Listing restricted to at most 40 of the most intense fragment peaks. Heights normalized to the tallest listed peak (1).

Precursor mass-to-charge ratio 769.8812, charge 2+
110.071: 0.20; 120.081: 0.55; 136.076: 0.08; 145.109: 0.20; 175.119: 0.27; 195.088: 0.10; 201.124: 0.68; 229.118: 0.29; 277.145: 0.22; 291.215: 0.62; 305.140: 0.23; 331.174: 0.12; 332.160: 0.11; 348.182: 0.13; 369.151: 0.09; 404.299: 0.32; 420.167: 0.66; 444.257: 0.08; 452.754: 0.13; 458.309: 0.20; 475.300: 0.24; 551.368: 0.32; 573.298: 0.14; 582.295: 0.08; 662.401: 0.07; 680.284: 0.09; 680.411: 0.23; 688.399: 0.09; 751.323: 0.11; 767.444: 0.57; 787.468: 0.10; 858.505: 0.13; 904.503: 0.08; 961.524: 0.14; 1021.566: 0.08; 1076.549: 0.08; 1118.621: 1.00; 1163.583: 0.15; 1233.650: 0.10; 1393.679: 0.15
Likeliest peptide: DLFSDGHSEFLK[iTRAQ4plex], secure
Molecular formula: C67[13C]3H103N16[15N]O22
Theoretical neutral mass: 1537.7535 Da
Matched intensity: 52%
Backbone bonds with an ion: 10 of 11
Stretches of unproven order: D1-L2
Explained peaks: 291.215 (y1) | 404.299 (y2) | 551.368 (y3) | 680.411 (y4) | 767.444 (y5) | 904.503 (y6) | 452.754 (y6++) | 961.524 (y7) | 1076.549 (y8) | 1163.583 (y9) | 582.295 (y9++) | 229.118 (b2) | 662.401 (y4-H2O) | 201.124 (a2) | 195.088 (int(GH)) | 110.071 (imm H) | 120.081 (imm F) | 145.109 (whole tag)

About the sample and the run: Derived from Mus musculus. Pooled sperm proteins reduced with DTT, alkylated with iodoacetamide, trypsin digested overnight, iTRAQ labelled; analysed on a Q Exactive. Conditions of this sample: material: sperm; itraq mix: Cmtm4 knockout and wild type. Enzyme: trypsin. The peptides were measured on Q Exactive.